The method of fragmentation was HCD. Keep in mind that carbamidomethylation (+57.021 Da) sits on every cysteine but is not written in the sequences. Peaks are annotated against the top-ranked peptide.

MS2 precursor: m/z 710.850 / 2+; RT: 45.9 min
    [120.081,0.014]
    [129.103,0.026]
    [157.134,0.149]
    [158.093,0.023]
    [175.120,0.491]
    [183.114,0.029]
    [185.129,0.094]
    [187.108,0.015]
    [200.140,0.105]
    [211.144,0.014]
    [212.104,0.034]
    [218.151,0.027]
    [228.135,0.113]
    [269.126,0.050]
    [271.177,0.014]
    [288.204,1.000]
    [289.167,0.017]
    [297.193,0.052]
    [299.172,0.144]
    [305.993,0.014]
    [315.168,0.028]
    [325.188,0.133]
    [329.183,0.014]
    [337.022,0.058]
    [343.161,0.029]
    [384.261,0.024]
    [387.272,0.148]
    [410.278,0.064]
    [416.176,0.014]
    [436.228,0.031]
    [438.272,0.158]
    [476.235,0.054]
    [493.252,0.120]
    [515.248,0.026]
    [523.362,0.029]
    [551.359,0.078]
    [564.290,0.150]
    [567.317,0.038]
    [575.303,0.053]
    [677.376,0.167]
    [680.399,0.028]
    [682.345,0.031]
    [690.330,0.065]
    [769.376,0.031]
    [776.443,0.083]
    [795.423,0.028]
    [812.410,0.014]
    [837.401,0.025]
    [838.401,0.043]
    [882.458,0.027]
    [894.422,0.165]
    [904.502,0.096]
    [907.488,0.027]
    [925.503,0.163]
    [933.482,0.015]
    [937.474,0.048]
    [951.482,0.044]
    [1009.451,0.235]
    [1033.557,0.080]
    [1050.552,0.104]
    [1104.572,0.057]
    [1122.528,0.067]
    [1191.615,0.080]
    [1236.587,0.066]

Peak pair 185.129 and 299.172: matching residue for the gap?
The match is asparagine (N): gap 114.043, residue mass 114.043.

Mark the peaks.
218.15: y2; 476.24: y4; 575.30: y5; 690.33: y6; 837.40: y7; 894.42: y8; 1009.45: y9; 1122.53: y10; 1236.59: y11; 185.13: b2; 299.17: b3; 129.10: y1-18; 200.14: y2-18; 329.18: y3-18; 157.13: a2; 271.18: a3; 343.16: internal-NLN(+0.98); 120.08: immonium F

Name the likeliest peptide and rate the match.
  ALNLN(+0.98)GFDVEEAK: 99%